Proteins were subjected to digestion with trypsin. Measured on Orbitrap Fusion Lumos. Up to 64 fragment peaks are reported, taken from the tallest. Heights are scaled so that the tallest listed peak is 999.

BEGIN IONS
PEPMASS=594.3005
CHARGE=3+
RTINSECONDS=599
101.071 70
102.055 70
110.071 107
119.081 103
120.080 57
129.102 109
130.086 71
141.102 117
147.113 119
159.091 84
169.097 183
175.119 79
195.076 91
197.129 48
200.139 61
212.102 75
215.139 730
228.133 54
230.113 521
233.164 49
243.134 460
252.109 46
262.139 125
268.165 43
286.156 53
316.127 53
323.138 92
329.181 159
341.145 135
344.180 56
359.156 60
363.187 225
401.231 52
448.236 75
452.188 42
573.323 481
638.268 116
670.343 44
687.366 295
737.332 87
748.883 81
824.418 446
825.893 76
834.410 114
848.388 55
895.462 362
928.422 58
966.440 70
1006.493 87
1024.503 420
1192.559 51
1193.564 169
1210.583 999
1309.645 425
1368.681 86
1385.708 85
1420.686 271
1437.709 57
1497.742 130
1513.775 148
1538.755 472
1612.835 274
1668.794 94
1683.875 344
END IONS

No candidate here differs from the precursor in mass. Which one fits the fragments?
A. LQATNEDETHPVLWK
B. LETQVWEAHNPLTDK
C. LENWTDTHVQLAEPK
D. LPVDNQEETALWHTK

B, that is, LETQVWEAHNPLTDK. The counts of b and y ions that match are 2 for A, 16 for B, 4 for C and 4 for D.

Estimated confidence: almost certain
Annotation: 1210.583 y10, 215.139 a2, 230.113 internal TQ, 573.323 y5, 1538.755 y13, 243.134 b2, 824.418 y7, 1309.645 y11, 1024.503 y9, 895.462 y8, 687.366 y6, 1420.686 y12-NH3, 363.187 y3, 1193.564 y10-NH3, 329.181 internal TQV, 341.145 internal ETQ-H2O, 262.139 y2, 147.113 y1, 834.410 y14++, 129.102 y1-H2O, 110.071 imm. H, 1006.493 y9-H2O, 159.091 imm. W, 825.893 y14-NH3++, 212.102 internal NP, 448.236 y8++, 130.086 y1-NH3, 101.071 imm. Q, 102.055 imm. E, 200.139 internal QV-CO, 359.156 internal ETQ, 1437.709 y12, 344.180 b3, 228.133 internal QV, 316.127 internal WE, 286.156 internal VW, 252.109 internal HN, 670.343 y6-NH3, 452.188 internal EAHN